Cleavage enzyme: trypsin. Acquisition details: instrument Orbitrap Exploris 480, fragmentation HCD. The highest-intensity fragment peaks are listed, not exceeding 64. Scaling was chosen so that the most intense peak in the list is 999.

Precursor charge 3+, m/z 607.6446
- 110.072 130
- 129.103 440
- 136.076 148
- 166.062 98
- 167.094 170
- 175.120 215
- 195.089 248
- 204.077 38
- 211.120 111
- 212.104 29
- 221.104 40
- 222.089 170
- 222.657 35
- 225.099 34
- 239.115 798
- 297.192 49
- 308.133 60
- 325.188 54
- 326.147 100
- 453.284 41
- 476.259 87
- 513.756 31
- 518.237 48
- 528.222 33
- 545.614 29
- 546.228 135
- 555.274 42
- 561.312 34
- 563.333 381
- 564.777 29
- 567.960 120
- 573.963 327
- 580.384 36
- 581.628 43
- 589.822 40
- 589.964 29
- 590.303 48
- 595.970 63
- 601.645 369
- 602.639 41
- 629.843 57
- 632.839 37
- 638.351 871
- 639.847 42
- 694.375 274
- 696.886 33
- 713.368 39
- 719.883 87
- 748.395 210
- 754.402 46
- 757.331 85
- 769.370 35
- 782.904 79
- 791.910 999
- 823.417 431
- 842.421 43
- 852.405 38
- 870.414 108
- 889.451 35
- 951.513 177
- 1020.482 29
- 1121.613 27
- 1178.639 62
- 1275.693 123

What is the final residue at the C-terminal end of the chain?
Arginine (R)

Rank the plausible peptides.
THSGYPGGLKEMPYKR
Est. probability: 99%
Also possible: -

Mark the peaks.
y1+ = 175.120; y4+ = 563.333; y5+ = 694.375; y6+ = 823.417; y7+ = 951.513; y7++ = 476.259; y9+ = 1121.613; y9++ = 561.312; y10+ = 1178.639; y10++ = 589.822; y11+ = 1275.693; y11++ = 638.351; y12++ = 719.883; y13++ = 748.395; y14++ = 791.910; y15+++ = 573.963; b2+ = 239.115; b3+ = 326.147; b5+ = 546.228; b8+ = 757.331; b9+ = 870.414; y11-NH3++ = 629.843; y14-H2O++ = 782.904; b2-H2O+ = 221.104; b3-H2O+ = 308.133; b5-H2O+ = 528.222; b9-H2O+ = 852.405; b11-H2O++ = 555.274; a2+ = 211.120; a5+ = 518.237; a9+ = 842.421; precursor-H2O+++ = 601.645; int(PGG) = 212.104; int(HS) = 225.099; int(PGGL) = 325.188; int(PGGLK) = 453.284; imm. H = 110.072; imm. Y = 136.076